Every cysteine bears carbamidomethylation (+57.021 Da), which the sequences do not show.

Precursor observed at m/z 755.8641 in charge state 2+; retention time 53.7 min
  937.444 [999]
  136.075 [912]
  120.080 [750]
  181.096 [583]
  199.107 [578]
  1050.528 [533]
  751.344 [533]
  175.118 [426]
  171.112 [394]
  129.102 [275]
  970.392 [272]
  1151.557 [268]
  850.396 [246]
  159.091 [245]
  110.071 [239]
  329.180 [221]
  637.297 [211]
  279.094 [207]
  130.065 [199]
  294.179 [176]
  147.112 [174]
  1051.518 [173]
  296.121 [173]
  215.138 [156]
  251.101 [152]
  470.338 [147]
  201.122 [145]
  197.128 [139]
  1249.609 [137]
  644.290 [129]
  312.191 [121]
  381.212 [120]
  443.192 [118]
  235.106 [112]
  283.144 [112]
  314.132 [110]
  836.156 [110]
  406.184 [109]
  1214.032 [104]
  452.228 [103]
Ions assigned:
937.444	y8
136.075	imm(Y)
120.080	imm(F)
181.096	internal-PT-H2O
199.107	internal-PT
1050.528	y9
751.344	y6
175.118	y1
171.112	internal-PT-CO
637.297	y5
294.179	internal-PTL-H2O
296.121	internal-DPT-H2O
215.138	internal-TL
201.122	internal-LS
197.128	internal-TL-H2O
312.191	internal-PTL
443.192	b4-H2O
235.106	a2
314.132	internal-DPT
Possible peptides:
1) FDPTLSVNGQYNR, 0.99
Matched intensity: 66%
Bonds covered: 5 of 12
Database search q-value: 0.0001
Precursor neutral mass: 1509.714 Da
Stretches of unproven order: F1-T4, S6-V7, G9-N12

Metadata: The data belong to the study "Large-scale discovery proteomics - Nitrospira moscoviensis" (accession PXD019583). The sample was sourced from Nitrospira moscoviensis. Sample conditions: run type: fraction series; strain: M-1; genome: NZ_CP011801.1; material: cells; medium: NOB mineral salts medium with nitrite; setting: membrane bioreactor, steady state; extract: soluble protein fraction, high pH reversed-phase fractionated; fraction: high pH fraction 4. The proteins were cleaved with trypsin. Spectra were acquired on Q Exactive.